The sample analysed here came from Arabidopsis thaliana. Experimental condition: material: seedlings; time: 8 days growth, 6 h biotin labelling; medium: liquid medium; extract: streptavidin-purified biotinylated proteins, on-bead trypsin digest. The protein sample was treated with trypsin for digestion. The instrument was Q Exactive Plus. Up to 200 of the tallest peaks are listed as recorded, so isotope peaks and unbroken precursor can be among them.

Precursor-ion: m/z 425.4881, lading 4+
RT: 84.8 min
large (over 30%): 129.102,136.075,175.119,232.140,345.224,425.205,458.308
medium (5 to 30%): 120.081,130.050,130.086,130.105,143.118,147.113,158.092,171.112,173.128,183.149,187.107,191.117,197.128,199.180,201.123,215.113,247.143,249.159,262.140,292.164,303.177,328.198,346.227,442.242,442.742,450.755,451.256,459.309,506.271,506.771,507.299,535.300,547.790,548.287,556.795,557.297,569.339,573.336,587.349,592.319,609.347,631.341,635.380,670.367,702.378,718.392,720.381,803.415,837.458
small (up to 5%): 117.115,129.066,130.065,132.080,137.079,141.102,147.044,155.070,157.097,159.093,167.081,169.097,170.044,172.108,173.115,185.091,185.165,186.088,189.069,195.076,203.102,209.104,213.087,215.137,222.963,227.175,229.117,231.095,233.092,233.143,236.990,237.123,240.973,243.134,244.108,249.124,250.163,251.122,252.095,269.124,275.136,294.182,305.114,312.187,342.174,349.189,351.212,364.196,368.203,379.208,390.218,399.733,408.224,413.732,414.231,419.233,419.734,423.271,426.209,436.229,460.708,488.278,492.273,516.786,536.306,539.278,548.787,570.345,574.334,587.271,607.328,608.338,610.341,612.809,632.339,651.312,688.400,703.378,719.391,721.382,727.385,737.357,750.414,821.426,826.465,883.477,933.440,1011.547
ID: YKGIAHGVGQTEILGR (98%)
Modified residues: none
Elemental formula: C75H123N23O22
Calculated monoisotopic mass: 1697.9213 Da
Precursor mass error: +1.2 ppm
Bonds covered: 12 of 15
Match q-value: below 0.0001
Neutral mass: 1697.923 Da
Order not fixed by the main ion series: Y1-K2, I4-H6
Matched peaks: 345.224 = y3+ | 458.308 = y4+ | 129.102 = GV-CO internal | 136.075 = imm(Y) | 232.140 = y2+ | 175.119 = y1+ | 459.309 = y4+ isotope | 346.227 = y3+ isotope | 215.113 = y2-NH3+ | 587.349 = y5+ | 442.242 = b9++ | 158.092 = y1-NH3+ | 569.339 = y5-H2O+ | 506.271 = b10++ | 328.198 = y3-NH3+ | 199.180 = IL-CO internal | 292.164 = b2+ | 547.790 = b11-H2O++ | 556.795 = b11++ | 143.118 = GI-CO internal | 557.297 = b11++ isotope | 506.771 = b10++ isotope | 548.287 = b11-H2O++ isotope | 670.367 = b6+ | 171.112 = GI internal | 442.742 = b9++ isotope | 137.079 = imm(Y) isotope | 213.087 = TE-H2O internal | 157.097 = GV internal | 612.809 = b12-NH3++ | 364.196 = b7++ | 688.400 = y6+ | 379.208 = GIAH internal | 186.088 = GQ internal | 227.175 = IL internal | 413.732 = b8++ | 883.477 = b9+ | 231.095 = TE internal | 275.136 = b2-NH3+ | 727.385 = b7+ | 570.345 = y5-H2O+ isotope | 414.231 = b8++ isotope | 173.115 = y3++ | 294.182 = y5++ | 548.787 = b11-H2O++ 2nd isotope | 209.104 = AH internal | 243.134 = b7+++ | 203.102 = TE-CO internal | 349.189 = b3+ | 233.143 = y2+ isotope | 159.093 = y1-NH3+ isotope